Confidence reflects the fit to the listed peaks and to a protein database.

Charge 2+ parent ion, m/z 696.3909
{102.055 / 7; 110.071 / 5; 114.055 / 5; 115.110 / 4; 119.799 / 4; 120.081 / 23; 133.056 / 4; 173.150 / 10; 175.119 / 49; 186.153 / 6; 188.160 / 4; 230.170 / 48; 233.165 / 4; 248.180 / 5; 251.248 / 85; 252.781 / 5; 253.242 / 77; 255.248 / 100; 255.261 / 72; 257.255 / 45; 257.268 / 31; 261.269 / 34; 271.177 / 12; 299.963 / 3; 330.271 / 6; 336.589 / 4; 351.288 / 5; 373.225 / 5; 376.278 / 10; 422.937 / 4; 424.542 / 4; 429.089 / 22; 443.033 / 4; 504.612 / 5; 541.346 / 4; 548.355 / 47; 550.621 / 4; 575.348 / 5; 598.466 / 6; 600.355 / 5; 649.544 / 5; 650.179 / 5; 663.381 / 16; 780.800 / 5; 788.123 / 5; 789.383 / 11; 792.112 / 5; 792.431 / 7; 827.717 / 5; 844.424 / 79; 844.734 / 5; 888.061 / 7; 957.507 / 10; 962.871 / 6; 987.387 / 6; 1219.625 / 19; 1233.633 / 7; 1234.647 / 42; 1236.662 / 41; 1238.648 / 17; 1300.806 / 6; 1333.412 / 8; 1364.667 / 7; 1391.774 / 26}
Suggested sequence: (ac)-AEK(tmt)EDLFLR [99%]
PTMs: acetylation on the N-terminus and a TMT 6/10/11-plex tag on K3
Molecular formula: C60[13C]4H103N14[15N]O19
Calculated mass: 1390.7659 Da
Precursor error: +1.0 ppm
Share of listed intensity explained: 30%
Organism: Cyprinodon variegatus
Observed mass: 1390.767 Da
Residues the ladder does not order: F7-L8
Fragment annotation:
175.119 y1
548.355 y4
663.381 y5
792.431 y6
575.348 y7 2+
114.055 b1
600.355 b3
844.424 b5
957.507 b6
271.177 y2-NH3
1391.774 prec
102.055 immonium E
120.081 immonium F
230.170 cleaved tag

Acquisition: Sample organism: Cyprinodon variegatus. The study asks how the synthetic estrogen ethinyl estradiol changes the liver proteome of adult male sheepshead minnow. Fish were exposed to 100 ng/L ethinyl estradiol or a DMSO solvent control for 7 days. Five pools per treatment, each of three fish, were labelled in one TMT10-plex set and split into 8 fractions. Sample conditions: run type: fraction series; material: liver; sex: male; TMT mix: 5 ethinyl estradiol 100 ng/L pools and 5 solvent control (DMSO) pools; time: 7 days exposure. Digestion protease: trypsin. Spectra were acquired on LTQ Orbitrap Elite.